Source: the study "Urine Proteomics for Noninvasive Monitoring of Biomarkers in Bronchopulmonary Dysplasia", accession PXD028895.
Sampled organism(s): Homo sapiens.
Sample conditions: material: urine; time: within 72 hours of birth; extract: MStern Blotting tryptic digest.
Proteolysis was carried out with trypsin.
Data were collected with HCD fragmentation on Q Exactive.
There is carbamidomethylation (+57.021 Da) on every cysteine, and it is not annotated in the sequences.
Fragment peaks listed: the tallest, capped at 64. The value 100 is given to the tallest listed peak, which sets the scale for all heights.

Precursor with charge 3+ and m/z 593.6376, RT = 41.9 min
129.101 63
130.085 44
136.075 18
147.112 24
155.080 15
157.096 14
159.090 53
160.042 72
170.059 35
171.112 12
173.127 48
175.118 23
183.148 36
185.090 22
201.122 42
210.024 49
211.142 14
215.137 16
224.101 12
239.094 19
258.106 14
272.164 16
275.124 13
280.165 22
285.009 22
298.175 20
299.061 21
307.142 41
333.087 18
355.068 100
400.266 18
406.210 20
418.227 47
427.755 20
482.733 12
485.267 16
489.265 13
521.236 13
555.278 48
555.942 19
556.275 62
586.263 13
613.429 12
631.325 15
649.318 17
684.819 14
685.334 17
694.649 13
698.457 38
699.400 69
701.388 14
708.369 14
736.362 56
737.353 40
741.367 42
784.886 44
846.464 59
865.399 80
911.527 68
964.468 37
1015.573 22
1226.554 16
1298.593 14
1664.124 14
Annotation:
mz,ion
147.11,y(1)
307.14,y(2)
406.21,y(3)
521.24,y(4)
649.32,y(5)
736.36,y(6)
865.40,y(7)
964.47,y(8)
482.73,y(8)++
556.28,y(9)++
1226.55,y(10)
684.82,y(12)++
741.37,y(13)++
784.89,y(14)++
555.94,y(15)+++
211.14,b(2)
298.18,b(3)
129.10,y(1)-H2O
130.09,y(1)-NH3
631.33,y(5)-H2O
280.17,b(3)-H2O
183.15,a(2)
258.11,AAD internal
555.28,PSLAAD internal
Best match: LPSLAADFVESKDVCK, almost certain
Formula: C78H127N19O26S; Theoretical neutral mass: 1777.8920 Da; Share of listed intensity explained: 40%; Bond coverage: 14 of 15; Protein: Albumin (ALB, P02768); Order not fixed by the main ion series: none